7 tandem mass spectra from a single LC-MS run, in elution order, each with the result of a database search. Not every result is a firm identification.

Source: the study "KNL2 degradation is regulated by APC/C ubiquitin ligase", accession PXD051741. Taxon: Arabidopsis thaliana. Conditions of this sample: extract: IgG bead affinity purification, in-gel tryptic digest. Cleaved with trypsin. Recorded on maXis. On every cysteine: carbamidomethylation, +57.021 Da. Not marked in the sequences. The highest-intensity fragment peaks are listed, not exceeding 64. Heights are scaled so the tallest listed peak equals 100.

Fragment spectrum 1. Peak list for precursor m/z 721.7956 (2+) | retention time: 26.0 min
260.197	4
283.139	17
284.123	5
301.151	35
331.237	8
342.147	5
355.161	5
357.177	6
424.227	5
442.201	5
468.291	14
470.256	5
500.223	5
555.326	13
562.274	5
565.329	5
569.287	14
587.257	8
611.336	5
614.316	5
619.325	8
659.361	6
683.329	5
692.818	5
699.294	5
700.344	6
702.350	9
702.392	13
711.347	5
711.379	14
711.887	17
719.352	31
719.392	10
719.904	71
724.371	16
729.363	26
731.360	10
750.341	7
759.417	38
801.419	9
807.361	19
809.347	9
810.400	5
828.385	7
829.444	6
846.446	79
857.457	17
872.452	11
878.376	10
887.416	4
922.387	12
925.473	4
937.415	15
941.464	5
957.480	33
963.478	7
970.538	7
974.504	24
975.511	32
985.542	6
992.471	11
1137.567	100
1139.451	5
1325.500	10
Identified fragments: 355.161 is y6 2+, 937.415 is y8
Best match: TDSDSPMENGYAR (0.60); something unlisted (0.40)

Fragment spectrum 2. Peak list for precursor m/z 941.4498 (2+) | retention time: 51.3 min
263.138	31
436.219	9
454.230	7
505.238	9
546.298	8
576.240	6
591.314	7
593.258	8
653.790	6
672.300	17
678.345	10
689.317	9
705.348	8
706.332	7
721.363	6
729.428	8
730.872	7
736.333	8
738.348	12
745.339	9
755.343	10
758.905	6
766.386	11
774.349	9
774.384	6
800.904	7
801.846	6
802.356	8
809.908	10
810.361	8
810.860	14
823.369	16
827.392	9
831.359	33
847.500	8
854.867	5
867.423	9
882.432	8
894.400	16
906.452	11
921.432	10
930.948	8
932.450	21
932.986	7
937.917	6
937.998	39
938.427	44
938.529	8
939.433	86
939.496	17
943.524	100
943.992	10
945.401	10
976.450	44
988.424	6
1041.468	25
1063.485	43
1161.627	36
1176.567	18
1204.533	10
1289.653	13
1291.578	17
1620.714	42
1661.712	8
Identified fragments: 576.240 is b5-NH3, 593.258 is b5, 678.345 is a6, 689.317 is b6-NH3, 706.332 is b6, 774.349 is y7-H2O, 827.392 is y15 2+, 906.452 is b8, 932.450 is p-H2O 2+, 976.450 is y9, 1063.485 is y10, 1176.567 is y11, 1289.653 is y12
Best match: EVSNYLLSPSN[Deamidated]GNFSPR (0.50); EVSNYLLSPSNGN[Deamidated]FSPR (0.10); something unlisted (0.40)

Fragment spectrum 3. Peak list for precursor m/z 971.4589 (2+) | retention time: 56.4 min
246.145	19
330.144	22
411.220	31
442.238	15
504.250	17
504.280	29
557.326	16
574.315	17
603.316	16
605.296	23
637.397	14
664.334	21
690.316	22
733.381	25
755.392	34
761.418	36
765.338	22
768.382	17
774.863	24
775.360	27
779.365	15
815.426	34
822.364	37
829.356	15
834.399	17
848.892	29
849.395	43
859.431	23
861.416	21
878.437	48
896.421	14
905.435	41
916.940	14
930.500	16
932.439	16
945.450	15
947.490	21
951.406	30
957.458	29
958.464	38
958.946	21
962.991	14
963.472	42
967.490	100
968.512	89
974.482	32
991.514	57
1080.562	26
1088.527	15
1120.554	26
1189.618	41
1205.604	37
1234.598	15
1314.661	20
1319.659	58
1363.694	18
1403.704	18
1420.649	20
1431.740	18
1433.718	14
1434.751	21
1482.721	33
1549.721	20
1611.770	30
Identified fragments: 411.220 is y3, 603.316 is y9 2+, 637.397 is y5, 861.416 is y13-H2O 2+, 1205.604 is y9, 1319.659 is y10, 1482.721 is y11, 1611.770 is y12
Best match: MAQEYNFEYELITYK (0.55); something unlisted (0.45)

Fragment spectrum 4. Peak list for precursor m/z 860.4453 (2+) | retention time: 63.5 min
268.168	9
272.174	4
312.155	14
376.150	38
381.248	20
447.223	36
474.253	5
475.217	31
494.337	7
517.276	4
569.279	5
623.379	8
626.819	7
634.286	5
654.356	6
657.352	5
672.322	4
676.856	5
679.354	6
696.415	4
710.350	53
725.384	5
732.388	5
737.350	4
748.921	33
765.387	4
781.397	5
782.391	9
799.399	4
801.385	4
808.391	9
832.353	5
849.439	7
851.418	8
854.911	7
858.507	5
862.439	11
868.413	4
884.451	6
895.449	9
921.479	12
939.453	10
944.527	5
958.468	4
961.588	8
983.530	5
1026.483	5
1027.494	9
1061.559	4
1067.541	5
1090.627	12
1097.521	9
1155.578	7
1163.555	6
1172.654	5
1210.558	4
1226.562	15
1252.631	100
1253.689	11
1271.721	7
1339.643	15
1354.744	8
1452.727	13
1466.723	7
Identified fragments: 268.168 is b2, 381.248 is b3, 494.337 is b4, 623.379 is b5, 765.387 is y6, 782.391 is y14-NH3 2+, 939.453 is y8, 1026.483 is y9, 1097.521 is y10, 1226.562 is y11, 1339.643 is y12, 1452.727 is y13
Best match: [Delta:H(2)C(2)]-LQLLEASSSEFNVTR (0.85); something unlisted (0.15)

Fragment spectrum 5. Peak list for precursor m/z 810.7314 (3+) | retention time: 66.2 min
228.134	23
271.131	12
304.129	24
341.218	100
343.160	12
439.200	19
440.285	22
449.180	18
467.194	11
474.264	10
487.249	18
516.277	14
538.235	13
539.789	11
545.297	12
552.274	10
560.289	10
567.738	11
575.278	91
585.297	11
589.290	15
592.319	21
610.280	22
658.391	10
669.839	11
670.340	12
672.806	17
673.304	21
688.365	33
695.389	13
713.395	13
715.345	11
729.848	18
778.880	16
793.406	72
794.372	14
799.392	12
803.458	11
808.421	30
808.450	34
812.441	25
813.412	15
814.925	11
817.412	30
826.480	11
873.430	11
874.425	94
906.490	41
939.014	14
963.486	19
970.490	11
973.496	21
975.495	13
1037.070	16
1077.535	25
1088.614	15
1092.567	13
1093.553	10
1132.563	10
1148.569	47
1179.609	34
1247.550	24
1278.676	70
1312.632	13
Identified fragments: 271.131 is b2, 487.249 is y9 2+, 567.738 is b9 2+, 575.278 is y5, 592.319 is y11 2+, 672.806 is b11 2+, 673.304 is b11 2+ isotope, 688.365 is y6, 778.880 is b13 2+, 799.392 is y7-H2O, 817.412 is y7, 874.425 is y8, 973.496 is y9, 1247.550 is b10
Best match: [Acetyl]-LDFQSDDRDLPLVGEIPSSER (0.35); something unlisted (0.65)

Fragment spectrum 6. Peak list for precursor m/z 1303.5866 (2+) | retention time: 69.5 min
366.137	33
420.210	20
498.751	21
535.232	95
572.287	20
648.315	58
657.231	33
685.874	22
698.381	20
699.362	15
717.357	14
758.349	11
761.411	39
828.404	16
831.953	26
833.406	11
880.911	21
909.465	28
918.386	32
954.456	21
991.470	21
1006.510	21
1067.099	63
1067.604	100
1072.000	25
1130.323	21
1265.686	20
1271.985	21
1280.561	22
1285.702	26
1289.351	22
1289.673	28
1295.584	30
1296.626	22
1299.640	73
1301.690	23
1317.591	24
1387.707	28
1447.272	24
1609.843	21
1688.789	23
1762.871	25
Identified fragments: 420.210 is y4, 535.232 is y5, 572.287 is b5, 648.315 is y6, 758.349 is b7, 761.411 is y7, 918.386 is b8, 1296.626 is y12-NH3, 1688.789 is y15
Best match: DLTELGECPYDQGGYFIIN[Deamidated]GSEK (0.75); something unlisted (0.25)

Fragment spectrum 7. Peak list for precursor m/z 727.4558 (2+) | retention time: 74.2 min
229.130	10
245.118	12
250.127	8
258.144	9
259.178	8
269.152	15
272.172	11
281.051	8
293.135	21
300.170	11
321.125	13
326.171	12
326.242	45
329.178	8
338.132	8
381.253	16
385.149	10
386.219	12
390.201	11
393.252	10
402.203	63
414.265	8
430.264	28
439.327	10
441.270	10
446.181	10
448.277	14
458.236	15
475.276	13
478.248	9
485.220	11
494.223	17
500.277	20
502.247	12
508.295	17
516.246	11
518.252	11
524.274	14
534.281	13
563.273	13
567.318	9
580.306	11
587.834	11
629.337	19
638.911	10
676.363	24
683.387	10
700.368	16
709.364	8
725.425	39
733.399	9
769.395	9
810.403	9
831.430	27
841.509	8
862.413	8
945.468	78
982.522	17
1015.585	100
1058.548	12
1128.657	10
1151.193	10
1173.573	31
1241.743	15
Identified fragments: 326.242 is b3, 430.264 is y4, 439.327 is b4, 508.295 is y9 2+, 1015.585 is y9, 1128.657 is y10, 1241.743 is y11
Best match: LVLIPFLLDSPVK (0.65); something unlisted (0.35)